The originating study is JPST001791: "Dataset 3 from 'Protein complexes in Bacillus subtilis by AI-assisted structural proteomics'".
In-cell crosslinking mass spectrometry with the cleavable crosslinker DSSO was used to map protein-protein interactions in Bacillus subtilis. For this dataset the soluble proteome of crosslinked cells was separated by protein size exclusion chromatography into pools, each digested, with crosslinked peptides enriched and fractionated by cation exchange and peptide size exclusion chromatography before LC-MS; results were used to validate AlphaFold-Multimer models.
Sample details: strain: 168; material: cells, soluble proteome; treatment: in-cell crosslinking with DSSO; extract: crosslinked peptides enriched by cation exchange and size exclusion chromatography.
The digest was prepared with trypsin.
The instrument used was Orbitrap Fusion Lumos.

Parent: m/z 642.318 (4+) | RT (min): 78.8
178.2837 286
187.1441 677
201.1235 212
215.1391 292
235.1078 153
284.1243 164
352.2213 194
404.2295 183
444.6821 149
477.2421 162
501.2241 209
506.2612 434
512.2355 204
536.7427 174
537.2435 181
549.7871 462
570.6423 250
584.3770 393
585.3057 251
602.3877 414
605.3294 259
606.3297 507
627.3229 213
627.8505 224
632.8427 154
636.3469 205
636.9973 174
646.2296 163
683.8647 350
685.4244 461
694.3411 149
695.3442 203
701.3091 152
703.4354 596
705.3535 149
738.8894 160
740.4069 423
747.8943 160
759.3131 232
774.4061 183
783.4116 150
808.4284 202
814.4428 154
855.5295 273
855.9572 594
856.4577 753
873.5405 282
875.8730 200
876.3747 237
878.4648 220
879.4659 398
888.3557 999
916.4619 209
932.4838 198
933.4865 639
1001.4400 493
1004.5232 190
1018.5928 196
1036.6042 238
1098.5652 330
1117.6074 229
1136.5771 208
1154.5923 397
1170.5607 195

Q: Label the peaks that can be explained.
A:
235.1078 → a2
352.2213 → y7++
444.6821 → b7++
501.2241 → b8++
536.7427 → b9++
537.2435 → b9++ iso1
584.3770 → y6-H2O
602.3877 → y6
646.2296 → b5
685.4244 → y7-H2O
701.3091 → b12++
703.4354 → y7
738.8894 → y14-H2O++
747.8943 → y14++
759.3131 → b6
774.4061 → y15-H2O++
783.4116 → y15++
855.5295 → y9-H2O
873.5405 → y9
875.8730 → b15++
876.3747 → b15++ iso1
888.3557 → b7
1001.4400 → b8
1018.5928 → y10-H2O
1036.6042 → y10

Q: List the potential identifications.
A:
#1 DFDHMLEIANNTEYGLTGALLTK - very strong